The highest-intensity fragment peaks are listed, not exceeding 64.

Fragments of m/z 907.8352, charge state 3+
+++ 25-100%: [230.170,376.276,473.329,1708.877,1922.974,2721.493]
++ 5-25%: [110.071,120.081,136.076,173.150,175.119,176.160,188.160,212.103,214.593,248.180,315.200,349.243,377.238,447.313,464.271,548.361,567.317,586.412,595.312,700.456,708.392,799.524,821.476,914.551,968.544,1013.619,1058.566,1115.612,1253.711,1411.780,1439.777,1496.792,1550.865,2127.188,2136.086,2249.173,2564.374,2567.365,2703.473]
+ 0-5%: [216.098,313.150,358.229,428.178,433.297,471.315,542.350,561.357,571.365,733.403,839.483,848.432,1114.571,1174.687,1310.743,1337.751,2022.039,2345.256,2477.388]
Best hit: [TMT6plex]-FSMPGFK[TMT6plex]GEGPDVDVNLPK[TMT6plex] - 99%
Modified residues: a TMT 6/10/11-plex tag on the N-terminus, a TMT 6/10/11-plex tag on K7 and a TMT 6/10/11-plex tag on K19
Formula: C116[13C]12H200N25[15N]3O34S
Calculated mass: 2720.4816 Da
Precursor error: +0.8 ppm
Bonds covered: 14 of 18
Species: Homo sapiens
Peak identities:
mz,ion
120.081,imm F
230.170,cleaved tag
349.243,a1
376.276,y1
377.238,b1
464.271,b2
473.329,y2
567.317,a3
586.412,y3
595.312,b3
700.456,y4
799.524,y5
914.551,y6
1013.619,y7
1253.711,b7
1310.743,b8
1411.780,a9
1439.777,b9
1496.792,b10
1708.877,b12
1922.974,b14
2022.039,b15
2127.188,y16
2136.086,b16
2249.173,b17
2345.256,y18
2721.493,p

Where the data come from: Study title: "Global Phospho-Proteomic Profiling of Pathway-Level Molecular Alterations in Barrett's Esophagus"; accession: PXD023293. Origin (species): Homo sapiens. The peptides come from proteins digested with trypsin. Spectra were acquired on Q Exactive HF-X. Multiply charged fragments may be listed at their singly charged m/z, since the data were charge-deconvoluted.